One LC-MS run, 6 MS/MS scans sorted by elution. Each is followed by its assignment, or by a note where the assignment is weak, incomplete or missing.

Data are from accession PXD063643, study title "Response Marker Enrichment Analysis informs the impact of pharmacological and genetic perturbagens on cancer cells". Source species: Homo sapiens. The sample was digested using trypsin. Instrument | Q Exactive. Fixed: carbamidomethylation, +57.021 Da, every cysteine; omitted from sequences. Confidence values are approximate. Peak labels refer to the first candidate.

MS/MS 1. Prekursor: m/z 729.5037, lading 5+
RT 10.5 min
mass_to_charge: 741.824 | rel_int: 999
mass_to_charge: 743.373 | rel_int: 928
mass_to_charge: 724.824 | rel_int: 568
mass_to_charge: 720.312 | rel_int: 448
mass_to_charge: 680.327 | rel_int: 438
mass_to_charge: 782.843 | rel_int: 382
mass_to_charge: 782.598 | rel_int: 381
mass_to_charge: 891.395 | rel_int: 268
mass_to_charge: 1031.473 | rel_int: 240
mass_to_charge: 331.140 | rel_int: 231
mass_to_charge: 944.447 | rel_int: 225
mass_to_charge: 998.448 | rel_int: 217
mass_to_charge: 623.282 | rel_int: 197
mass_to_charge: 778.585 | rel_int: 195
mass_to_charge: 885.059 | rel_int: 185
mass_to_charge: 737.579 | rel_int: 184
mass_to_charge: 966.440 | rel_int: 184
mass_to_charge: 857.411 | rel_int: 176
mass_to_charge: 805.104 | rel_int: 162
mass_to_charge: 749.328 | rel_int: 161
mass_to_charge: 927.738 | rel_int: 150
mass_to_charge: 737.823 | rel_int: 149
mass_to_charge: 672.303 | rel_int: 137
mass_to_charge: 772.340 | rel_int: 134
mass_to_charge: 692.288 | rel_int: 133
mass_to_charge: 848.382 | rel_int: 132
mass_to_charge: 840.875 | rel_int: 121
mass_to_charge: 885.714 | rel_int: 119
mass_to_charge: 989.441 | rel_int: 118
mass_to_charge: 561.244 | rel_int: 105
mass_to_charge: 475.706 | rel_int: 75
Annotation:
y7 743.373
y8 +N 857.411
y9 +S 944.447
y10 +S 1031.473
y15++ 772.340
y16++ +H 840.875
y14-NH3++ 720.312
Best hit: DGGTSYS(+79.97)PQENSHNHSALHSSNSHSSNPSNNPSK with an M+1 precursor
Probability: 30%
Other candidates: DGGTS(+79.97)YSPQENSHNHSALHSSNSHSSNPSNNPSK with an M+1 precursor (5%); DGGTSYSPQENSHNHS(+79.97)ALHSSNSHSSNPSNNPSK with an M+1 precursor (5%); other (60%)

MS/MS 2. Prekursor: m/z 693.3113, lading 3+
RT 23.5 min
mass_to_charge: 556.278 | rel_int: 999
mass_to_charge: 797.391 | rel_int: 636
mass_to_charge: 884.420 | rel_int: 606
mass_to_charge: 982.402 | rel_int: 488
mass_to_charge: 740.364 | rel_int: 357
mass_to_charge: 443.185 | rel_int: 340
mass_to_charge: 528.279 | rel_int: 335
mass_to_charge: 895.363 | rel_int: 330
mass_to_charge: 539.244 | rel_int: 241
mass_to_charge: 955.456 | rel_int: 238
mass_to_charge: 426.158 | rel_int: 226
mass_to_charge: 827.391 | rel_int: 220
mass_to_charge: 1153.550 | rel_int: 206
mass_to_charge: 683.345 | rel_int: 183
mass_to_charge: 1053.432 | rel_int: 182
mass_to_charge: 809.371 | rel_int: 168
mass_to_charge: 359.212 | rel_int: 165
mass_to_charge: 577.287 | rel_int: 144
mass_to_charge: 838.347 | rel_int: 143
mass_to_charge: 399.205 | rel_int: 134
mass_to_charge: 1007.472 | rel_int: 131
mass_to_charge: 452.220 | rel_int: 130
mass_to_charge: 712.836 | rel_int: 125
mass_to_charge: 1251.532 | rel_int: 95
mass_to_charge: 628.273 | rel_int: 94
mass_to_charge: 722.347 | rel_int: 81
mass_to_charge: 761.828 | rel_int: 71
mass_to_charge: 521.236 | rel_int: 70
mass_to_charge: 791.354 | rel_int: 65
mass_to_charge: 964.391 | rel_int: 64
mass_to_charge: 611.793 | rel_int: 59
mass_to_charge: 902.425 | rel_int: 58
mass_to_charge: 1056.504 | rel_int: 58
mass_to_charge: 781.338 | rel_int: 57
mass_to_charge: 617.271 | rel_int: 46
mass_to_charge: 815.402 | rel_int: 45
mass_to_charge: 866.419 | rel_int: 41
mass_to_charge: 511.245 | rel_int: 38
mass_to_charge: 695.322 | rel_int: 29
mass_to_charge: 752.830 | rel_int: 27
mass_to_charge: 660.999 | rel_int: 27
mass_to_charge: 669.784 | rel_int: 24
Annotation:
y7 781.338
y8 +G 838.347
y9 +G 895.363
y10 +S 982.402
y11 +A 1053.432
y13 +PT 1251.532
y14++ +S 669.784
y16++ +PS 761.828
b5 443.185
b6 +I 556.278
b8 +PS 740.364
b9 +S 827.391
y7-H3PO4 683.345
y9-H3PO4 797.391
y9-H3PO4++ 399.205
y10-H3PO4 884.420
y10-H2O 964.391
y11-H3PO4 955.456
y12-H3PO4 1056.504
y13-H3PO4 1153.550
y13-H3PO4++ 577.287
y13-H2O++ 617.271
y16-H3PO4++ 712.836
y16-H2O++ 752.830
b5-NH3 426.158
b6-NH3 539.244
b8-H2O 722.347
b9-H2O 809.371
b11-H2O 1007.472
a6 528.279
Best hit: PSSGNIPSSPTASGGGSPTS(+79.97)PR
Probability: 40%
Other candidates: PSSGNIPSSPTASGGGS(+79.97)PTSPR (40%); PSSGNIPSSPTASGGGSPT(+79.97)SPR (5%)

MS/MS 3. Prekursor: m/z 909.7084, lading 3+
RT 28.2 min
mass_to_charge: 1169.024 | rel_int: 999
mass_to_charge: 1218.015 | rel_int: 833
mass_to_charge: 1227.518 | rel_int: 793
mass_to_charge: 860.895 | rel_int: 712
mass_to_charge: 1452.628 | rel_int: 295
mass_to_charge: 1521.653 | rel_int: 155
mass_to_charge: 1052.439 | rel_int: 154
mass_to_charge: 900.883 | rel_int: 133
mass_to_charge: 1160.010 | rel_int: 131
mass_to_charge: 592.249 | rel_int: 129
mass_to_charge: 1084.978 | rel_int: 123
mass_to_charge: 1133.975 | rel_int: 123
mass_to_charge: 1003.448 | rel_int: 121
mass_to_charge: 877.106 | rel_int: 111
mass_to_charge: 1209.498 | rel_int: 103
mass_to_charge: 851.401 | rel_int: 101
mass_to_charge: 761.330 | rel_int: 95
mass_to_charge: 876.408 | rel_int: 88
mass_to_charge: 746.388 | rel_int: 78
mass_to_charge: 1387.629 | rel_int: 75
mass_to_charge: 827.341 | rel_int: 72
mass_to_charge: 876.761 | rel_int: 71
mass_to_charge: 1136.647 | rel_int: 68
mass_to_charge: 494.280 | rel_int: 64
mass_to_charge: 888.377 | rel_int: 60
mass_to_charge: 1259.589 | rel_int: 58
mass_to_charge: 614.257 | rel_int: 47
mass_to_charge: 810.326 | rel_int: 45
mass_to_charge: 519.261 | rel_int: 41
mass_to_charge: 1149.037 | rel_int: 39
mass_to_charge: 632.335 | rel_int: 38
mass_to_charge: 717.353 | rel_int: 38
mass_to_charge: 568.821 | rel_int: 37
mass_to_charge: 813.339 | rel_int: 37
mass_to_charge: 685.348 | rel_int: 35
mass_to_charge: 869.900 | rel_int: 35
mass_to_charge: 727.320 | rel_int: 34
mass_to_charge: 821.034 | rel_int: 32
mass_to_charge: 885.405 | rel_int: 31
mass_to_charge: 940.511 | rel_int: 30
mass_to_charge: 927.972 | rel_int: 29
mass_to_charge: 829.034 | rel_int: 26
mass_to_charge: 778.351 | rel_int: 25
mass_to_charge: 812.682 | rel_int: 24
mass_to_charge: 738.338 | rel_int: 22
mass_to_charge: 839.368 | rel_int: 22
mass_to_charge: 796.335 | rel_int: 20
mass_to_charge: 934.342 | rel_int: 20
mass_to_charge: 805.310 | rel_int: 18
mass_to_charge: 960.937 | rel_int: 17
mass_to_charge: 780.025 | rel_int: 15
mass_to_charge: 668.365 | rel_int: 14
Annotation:
y6 632.335
y7 +N 746.388
y19++ 1052.439
y20++ +Y 1133.975
y22++ +PA 1218.015
b17++ 934.342
y12-H3PO4 1259.589
y19-H3PO4++ 1003.448
y20-H3PO4++ 1084.978
y22-H3PO4++ 1169.024
y22-NH3++ 1209.498
b24-H3PO4++ 1227.518
Best hit: GSM(+15.99)PAYSGNNMDKSDS(+79.97)ELNSEVAAR with an M+1 precursor
Probability: 60%
Other candidates: GSM(+15.99)PAYSGNNMDKS(+79.97)DSELNSEVAAR with an M+1 precursor (25%); other (15%)

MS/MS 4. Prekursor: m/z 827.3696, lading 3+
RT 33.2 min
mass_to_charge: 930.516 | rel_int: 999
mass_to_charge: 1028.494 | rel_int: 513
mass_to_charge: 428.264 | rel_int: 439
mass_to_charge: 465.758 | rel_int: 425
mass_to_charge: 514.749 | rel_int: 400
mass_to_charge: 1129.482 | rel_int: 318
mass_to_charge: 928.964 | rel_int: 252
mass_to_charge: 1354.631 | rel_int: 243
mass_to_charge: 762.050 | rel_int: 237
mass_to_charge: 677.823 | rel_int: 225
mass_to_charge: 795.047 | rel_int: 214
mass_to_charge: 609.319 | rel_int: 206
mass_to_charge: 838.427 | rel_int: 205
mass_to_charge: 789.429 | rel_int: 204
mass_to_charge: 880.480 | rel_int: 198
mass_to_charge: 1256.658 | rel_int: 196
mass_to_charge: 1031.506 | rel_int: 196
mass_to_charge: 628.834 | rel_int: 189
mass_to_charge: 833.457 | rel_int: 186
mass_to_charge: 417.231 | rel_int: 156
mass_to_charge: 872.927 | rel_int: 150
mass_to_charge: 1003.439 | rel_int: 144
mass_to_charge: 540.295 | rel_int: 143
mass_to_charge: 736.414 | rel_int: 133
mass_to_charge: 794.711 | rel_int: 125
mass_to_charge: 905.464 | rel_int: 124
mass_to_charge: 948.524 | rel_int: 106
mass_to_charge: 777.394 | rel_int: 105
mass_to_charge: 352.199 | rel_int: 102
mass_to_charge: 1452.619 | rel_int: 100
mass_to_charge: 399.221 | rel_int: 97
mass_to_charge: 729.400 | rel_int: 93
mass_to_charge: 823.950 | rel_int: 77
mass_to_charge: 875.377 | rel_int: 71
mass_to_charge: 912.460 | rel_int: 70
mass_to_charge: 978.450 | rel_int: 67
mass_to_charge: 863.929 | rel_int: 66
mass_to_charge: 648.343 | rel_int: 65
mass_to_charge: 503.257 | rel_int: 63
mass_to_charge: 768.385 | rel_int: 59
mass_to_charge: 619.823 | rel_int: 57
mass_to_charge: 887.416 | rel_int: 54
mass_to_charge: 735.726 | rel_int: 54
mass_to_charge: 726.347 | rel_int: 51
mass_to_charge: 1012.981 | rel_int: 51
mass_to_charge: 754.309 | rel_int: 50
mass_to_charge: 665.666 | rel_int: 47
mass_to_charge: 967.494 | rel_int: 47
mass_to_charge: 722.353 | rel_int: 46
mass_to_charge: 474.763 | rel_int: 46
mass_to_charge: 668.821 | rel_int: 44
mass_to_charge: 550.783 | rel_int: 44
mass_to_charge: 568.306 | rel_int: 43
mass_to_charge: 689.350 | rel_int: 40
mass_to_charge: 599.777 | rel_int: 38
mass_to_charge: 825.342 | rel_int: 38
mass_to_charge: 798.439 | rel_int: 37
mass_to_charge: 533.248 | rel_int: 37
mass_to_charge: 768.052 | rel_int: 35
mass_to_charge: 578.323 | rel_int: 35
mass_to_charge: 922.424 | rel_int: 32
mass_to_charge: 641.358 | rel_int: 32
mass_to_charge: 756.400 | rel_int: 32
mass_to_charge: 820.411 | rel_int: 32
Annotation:
y4 428.264
y10 1028.494
y10++ 514.749
y17++ 887.416
b5 540.295
b8 +S(+79.97)PA 875.377
b9 +Q 1003.439
b13 1452.619
y8-H3PO4 736.414
y9-H3PO4 833.457
y9-H3PO4++ 417.231
y10-H3PO4 930.516
y10-H3PO4++ 465.758
y17-H3PO4++ 838.427
y19-H3PO4++ 978.450
b6-H3PO4 609.319
b8-H3PO4 777.394
b9-H3PO4 905.464
b11-H3PO4 1129.482
b13-H3PO4 1354.631
b13-H3PO4++ 677.823
b14-H3PO4++ 726.347
parent-H3PO4+++ 794.711
parent-H3PO4+++ isotope 795.047
Best hit: FAAHIS(+79.97)PAQGS(+79.97)PKPPPAAS(+79.97)PGVR
Probability: 90%
Formula: C101H161N30O37P3; Theoretical neutral mass: 2479.0852 Da; Precursor mass error: +0.7 ppm; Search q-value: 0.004

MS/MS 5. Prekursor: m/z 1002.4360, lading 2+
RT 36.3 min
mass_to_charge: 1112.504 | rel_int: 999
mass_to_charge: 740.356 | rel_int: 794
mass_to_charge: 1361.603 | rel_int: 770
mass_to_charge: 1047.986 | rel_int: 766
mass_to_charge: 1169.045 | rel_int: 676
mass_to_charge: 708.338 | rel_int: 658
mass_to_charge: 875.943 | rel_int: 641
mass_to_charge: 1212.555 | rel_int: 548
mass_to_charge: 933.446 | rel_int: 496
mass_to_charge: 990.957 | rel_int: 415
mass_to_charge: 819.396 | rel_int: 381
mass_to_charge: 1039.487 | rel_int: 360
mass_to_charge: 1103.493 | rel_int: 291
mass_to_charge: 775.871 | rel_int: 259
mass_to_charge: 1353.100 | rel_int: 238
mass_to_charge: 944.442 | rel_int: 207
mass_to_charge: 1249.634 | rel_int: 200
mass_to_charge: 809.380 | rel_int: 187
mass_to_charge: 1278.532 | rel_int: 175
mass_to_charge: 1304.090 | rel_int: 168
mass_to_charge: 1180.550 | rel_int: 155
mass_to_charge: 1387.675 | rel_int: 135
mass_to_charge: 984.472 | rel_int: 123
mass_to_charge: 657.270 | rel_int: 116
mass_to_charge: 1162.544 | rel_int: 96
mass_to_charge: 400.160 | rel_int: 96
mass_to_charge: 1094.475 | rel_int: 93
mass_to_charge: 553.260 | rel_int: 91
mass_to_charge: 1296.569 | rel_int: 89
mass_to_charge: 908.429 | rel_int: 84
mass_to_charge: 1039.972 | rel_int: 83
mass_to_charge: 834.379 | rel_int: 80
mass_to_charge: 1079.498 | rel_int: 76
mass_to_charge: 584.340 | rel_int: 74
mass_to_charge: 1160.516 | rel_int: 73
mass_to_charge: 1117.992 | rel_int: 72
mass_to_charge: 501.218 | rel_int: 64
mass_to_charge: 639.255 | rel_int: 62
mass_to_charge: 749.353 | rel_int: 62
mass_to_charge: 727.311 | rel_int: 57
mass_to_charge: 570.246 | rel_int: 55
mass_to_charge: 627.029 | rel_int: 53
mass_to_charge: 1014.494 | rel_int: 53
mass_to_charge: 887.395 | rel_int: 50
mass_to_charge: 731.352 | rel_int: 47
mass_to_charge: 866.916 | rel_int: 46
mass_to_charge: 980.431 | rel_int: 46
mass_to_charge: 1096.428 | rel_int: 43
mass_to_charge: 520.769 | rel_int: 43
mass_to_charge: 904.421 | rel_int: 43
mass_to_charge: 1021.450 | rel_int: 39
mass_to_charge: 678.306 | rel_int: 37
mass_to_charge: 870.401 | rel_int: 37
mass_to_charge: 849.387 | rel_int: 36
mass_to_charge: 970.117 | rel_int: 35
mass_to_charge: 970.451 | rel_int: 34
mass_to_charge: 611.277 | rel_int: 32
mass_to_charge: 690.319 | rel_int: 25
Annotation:
y6 611.277
y7 +P 708.338
y8 +T 809.380
y10 +MV 1039.487
y12 +PL 1249.634
b3 +FHD 400.160
b4 +T 501.218
b9 1096.428
y7-H2O 690.319
b6-H3PO4 657.270
b11-H2O 1278.532
b14-H3PO4++ 740.356
b15-H3PO4++ 775.871
internal PPSAEA 553.260
Best hit: FHDTSS(+79.97)PLMVTPPSAEAH
Probability: 55%
Other candidates: FHDTS(+79.97)SPLMVTPPSAEAH (40%)

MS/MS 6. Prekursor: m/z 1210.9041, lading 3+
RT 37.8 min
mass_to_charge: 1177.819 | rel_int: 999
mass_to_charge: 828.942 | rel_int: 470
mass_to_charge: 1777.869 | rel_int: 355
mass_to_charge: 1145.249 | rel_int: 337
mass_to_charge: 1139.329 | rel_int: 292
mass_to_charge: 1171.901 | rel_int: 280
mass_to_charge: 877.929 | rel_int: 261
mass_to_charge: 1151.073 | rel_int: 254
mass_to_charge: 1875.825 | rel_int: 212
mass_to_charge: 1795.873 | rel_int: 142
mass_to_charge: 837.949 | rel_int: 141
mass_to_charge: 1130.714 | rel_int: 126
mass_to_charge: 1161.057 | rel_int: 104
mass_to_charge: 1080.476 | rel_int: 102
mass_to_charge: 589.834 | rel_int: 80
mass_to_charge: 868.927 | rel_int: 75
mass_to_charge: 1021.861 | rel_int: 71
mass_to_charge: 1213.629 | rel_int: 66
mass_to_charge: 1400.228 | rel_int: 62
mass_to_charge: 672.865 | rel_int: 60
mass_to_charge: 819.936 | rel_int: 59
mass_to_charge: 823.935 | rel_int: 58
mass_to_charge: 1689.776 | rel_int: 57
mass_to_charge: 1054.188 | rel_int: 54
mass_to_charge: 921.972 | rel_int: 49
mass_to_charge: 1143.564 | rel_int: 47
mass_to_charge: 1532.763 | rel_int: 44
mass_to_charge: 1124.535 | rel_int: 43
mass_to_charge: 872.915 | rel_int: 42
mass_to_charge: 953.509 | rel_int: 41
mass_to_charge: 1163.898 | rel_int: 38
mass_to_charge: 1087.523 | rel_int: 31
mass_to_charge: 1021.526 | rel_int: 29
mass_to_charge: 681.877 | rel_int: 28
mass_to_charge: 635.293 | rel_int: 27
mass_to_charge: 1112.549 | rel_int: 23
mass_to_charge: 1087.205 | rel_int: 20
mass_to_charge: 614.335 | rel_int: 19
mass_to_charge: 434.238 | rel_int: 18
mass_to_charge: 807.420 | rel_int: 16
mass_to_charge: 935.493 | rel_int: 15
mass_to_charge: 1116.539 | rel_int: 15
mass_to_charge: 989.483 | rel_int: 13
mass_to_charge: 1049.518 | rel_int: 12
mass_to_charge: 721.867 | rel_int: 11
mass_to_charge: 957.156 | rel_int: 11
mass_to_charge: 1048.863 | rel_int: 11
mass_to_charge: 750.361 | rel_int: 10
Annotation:
y5 614.335
y8 +PLE 953.509
y10++ +PK 589.834
y12++ +PS(+79.97) 721.867
y15++ +PNT 877.929
b15 1689.776
b17 +AD 1875.825
y8-H2O 935.493
y12-H3PO4++ 672.865
y15-H3PO4++ 828.942
y15-H2O++ 868.927
y17-H3PO4++ 921.972
y26-H3PO4++ 1400.228
b6-H3PO4 635.293
b17-H3PO4 1777.869
Best hit: WGQPPS(+79.97)PTPVPRPPDADPNTPS(+79.97)PKPLEGRPER with an M+1 precursor
Probability: 35%
Other candidates: WGQPPS(+79.97)PTPVPRPPDADPNT(+79.97)PSPKPLEGRPER with an M+1 precursor (10%); WGQPPSPT(+79.97)PVPRPPDADPNTPS(+79.97)PKPLEGRPER with an M+1 precursor (10%); other (45%)